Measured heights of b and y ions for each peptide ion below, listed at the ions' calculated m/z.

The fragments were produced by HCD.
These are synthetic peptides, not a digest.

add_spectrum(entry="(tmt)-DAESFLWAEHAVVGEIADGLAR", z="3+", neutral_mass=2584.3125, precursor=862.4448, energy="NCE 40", peaks=[
    (175.119, 240, "y1"),
    (246.156, 40, "y2"),
    (345.197, 100, "b1"),
    (416.262, 949, "y4"),
    (531.289, 30, "y5"),
    (545.277, 170, "b3"),
    (602.326, 60, "y6"),
    (632.309, 360, "b4"),
    (708.343, 160, "b10^2"),
    (715.410, 110, "y7"),
    (743.862, 140, "b11^2"),
    (779.377, 729, "b5"),
    (793.396, 30, "b12^2"),
    (844.452, 50, "y8"),
    (892.461, 999, "b6"),
    (901.474, 360, "y9"),
    (992.504, 20, "b16^2"),
    (1000.542, 290, "y10"),
    (1078.541, 240, "b7"),
    (1099.611, 310, "y11"),
    (1149.578, 240, "b8"),
    (1170.648, 290, "y12"),
    (1278.620, 300, "b9"),
    (1307.707, 70, "y13"),
    (1436.749, 50, "y14"),
    (1507.786, 40, "y15")
])

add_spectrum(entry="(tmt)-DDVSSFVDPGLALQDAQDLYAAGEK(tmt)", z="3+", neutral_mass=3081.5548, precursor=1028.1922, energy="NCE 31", peaks=[
    (345.197, 10, "b1"),
    (376.276, 120, "y1"),
    (460.224, 30, "b2"),
    (505.318, 70, "y2"),
    (559.292, 40, "b3"),
    (562.340, 380, "y3"),
    (633.377, 320, "y4"),
    (646.325, 40, "b4"),
    (704.414, 400, "y5"),
    (733.357, 70, "b5"),
    (867.477, 340, "y6"),
    (880.425, 150, "b6"),
    (979.493, 380, "b7"),
    (980.561, 170, "y7"),
    (995.028, 60, "y17^2"),
    (1094.520, 999, "b8"),
    (1191.573, 10, "b9"),
    (1223.647, 120, "y9"),
    (1248.595, 130, "b10"),
    (1294.684, 90, "y10"),
    (1361.679, 160, "b11"),
    (1409.711, 130, "y11"),
    (1432.716, 140, "b12"),
    (1537.770, 70, "y12"),
    (1545.800, 90, "b13"),
    (1650.854, 30, "y13"),
    (1673.858, 20, "b14"),
    (1721.891, 20, "y14"),
    (1788.885, 10, "b15"),
    (1859.922, 10, "b16")
])

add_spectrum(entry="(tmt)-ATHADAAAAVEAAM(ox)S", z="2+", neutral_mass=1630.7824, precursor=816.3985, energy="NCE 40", peaks=[
    (253.085, 130, "y2"),
    (301.207, 40, "b1"),
    (324.122, 30, "y3"),
    (402.255, 50, "b2"),
    (434.230, 989, "b7^2"),
    (469.748, 999, "b8^2"),
    (505.267, 549, "b9^2"),
    (539.314, 100, "b3"),
    (554.801, 50, "b10^2"),
    (610.351, 60, "b4"),
    (619.322, 30, "b11^2"),
    (725.378, 210, "b5"),
    (796.415, 110, "b6"),
    (867.452, 150, "b7"),
    (938.489, 160, "b8"),
    (1009.526, 120, "b9"),
    (1108.595, 40, "b10"),
    (1237.637, 30, "b11")
])

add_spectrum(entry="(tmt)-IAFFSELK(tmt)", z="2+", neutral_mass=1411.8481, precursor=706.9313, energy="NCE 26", peaks=[
    (343.254, 899, "b1"),
    (376.276, 340, "y1"),
    (414.291, 549, "b2"),
    (489.360, 519, "y2"),
    (561.360, 380, "b3"),
    (618.402, 100, "y3"),
    (705.434, 380, "y4"),
    (708.428, 430, "b4"),
    (852.503, 679, "y5"),
    (924.503, 330, "b6"),
    (999.571, 450, "y6"),
    (1037.587, 210, "b7"),
    (1070.608, 999, "y7")
])

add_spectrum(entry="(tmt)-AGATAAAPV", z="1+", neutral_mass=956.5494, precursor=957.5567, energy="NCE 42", peaks=[
    (215.139, 200, "y2"),
    (301.207, 320, "b1"),
    (358.229, 440, "b2"),
    (429.266, 659, "b3"),
    (530.314, 989, "b4"),
    (601.351, 999, "b5"),
    (672.388, 400, "b6"),
    (743.425, 40, "b7")
])

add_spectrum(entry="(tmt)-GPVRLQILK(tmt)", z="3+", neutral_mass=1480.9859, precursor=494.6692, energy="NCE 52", peaks=[
    (287.192, 999, "b1"),
    (320.211, 160, "b4^2"),
    (376.276, 549, "y1"),
    (376.753, 20, "b5^2"),
    (384.244, 150, "b2"),
    (440.782, 110, "b6^2"),
    (483.313, 480, "b3"),
    (489.360, 390, "y2"),
    (497.324, 10, "b7^2"),
    (500.347, 240, "y6^2"),
    (602.444, 100, "y3"),
    (639.414, 20, "b4"),
    (730.502, 20, "y4"),
    (752.498, 60, "b5"),
    (843.586, 20, "y5"),
    (880.557, 20, "b6")
])

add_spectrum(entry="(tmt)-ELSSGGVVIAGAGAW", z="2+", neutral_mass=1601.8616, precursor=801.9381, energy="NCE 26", peaks=[
    (205.097, 500, "y1"),
    (276.134, 281, "y2"),
    (333.156, 125, "y3"),
    (404.193, 78, "y4"),
    (461.214, 203, "y5"),
    (472.297, 47, "b2"),
    (532.251, 281, "y6"),
    (645.336, 109, "y7"),
    (646.361, 78, "b4"),
    (760.404, 140, "b6"),
    (859.472, 562, "b7"),
    (958.541, 999, "b8"),
    (1071.625, 640, "b9"),
    (1142.662, 421, "b10"),
    (1199.683, 62, "b11"),
    (1270.720, 94, "b12"),
    (1327.742, 94, "b13")
])